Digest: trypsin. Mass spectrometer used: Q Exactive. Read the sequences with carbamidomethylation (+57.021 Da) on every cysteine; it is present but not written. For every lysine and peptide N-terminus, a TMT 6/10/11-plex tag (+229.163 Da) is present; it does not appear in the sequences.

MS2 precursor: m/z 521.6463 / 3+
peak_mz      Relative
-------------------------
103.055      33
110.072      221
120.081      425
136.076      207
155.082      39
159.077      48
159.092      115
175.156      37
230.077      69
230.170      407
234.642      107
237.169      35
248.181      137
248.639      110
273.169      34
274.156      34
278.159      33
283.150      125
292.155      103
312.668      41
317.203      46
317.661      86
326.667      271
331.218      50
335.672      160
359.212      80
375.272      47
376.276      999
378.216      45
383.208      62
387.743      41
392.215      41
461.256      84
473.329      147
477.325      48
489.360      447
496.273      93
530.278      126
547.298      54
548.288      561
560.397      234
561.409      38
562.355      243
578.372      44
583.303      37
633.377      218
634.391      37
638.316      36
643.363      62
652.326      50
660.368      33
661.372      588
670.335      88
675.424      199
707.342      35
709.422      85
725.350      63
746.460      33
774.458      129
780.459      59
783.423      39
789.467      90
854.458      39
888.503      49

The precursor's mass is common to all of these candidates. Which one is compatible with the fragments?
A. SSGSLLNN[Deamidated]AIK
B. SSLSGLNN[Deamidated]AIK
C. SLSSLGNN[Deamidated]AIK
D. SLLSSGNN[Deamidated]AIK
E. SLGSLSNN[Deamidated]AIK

A (SSGSLLNN[Deamidated]AIK). How many b and y ions match? 11 for A, 9 for B, 8 for C, 8 for D and 8 for E.

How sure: high
Assignments: NN[Deamidated] internal at 230.077, intact tag at 230.170, b1 at 317.203, y1 at 376.276, b3 at 461.256, y2 at 489.360, b4-H2O at 530.278, b4 at 548.288, y3 at 560.397, a5 at 633.377, b5-H2O at 643.363, b5 at 661.372, y4 at 675.424, a6 at 746.460, b6 at 774.458, y5 at 789.467, b7 at 888.503